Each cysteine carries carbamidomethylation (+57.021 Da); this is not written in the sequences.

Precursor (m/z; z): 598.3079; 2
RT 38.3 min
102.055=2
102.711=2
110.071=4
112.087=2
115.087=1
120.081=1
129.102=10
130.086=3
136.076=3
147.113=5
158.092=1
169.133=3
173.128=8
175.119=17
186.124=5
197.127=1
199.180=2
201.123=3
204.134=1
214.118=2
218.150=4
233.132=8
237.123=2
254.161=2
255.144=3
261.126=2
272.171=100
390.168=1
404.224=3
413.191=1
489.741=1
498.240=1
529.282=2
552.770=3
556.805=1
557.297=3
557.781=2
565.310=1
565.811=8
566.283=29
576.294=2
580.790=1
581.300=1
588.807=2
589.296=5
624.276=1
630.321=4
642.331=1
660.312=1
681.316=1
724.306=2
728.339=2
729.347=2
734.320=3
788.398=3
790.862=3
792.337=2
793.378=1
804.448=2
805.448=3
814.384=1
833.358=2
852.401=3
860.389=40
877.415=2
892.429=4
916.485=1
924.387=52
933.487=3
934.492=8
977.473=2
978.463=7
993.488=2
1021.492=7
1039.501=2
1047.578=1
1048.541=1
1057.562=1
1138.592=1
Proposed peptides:
1) SITGRDYVER (very high)
Mods: none
Chemical formula: C50H82N16O18
Calculated monoisotopic mass: 1194.5993 Da
Mass error: +1.6 ppm
Explained intensity: 22%
Backbone bonds with an ion: 5 of 9
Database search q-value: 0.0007
Residues whose order the peaks leave open: S1-I2, T3-R5, V8-E9
Identified fragments: 102.055: imm(E) | 112.087: imm(R-NH3) | 136.076: imm(Y) | 158.092: y1-NH3 | 173.128: a2 | 175.119: y1 | 201.123: b2 | 489.741: y8-NH3 2+ | 498.240: y8 2+ | 566.283: y4 | 589.296: precursor-H2O 2+ | 630.321: b6 | 681.316: y5 | 793.378: b7 | 877.415: y7-NH3 | 977.473: y8-H2O | 978.463: y8-NH3 | 1021.492: b9

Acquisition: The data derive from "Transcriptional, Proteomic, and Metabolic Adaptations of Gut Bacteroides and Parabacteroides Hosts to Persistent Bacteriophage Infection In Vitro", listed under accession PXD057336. Protein cleavage by trypsin. Fragmentation: HCD; instrument: Orbitrap Exploris 480.